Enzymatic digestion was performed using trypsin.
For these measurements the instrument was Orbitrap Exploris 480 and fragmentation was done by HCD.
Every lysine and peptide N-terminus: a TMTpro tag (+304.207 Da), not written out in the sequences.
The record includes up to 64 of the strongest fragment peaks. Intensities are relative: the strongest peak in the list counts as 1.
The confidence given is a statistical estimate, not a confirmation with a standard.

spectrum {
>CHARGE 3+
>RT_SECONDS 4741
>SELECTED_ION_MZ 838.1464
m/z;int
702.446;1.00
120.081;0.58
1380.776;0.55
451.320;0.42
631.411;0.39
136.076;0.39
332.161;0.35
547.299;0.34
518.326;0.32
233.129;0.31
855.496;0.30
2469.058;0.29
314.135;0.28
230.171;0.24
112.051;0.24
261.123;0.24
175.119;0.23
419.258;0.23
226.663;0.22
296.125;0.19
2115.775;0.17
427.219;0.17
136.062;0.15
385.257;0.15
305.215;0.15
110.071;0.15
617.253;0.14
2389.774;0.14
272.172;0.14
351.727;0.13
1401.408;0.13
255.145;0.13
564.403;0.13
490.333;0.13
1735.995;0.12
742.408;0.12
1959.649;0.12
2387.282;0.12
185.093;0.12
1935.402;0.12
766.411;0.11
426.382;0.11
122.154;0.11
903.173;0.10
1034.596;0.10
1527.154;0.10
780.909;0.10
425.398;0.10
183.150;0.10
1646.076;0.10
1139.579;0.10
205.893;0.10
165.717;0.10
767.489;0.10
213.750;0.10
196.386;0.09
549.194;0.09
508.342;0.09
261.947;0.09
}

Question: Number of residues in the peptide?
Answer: 20 residues long.

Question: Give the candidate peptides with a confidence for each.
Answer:
- NVLAPYAVPSELVLVEEIPR (confident)

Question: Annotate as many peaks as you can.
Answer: 136.076 -> Y immonium; 175.119 -> y1; 255.145 -> y2-NH3; 272.172 -> y2; 296.125 -> internal PSE-H2O; 305.215 -> tag ion; 314.135 -> internal PSE; 332.161 -> internal APY; 385.257 -> y3; 419.258 -> b1; 427.219 -> internal PSEL; 490.333 -> a2; 518.326 -> b2; 631.411 -> b3; 702.446 -> b4; 742.408 -> y6; 855.496 -> y7; 1380.776 -> y12

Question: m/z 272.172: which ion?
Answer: The ion observed at m/z 272.172 is y2. It represents the last 2 residues (PR), charge 1+.

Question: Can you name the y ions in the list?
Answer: y1, y2, y3, y6, y7 and y12.

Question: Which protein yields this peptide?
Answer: Malonate--CoA ligase ACSF3, mitochondrial (ACSF3, Q4G176), residues 539 to 558.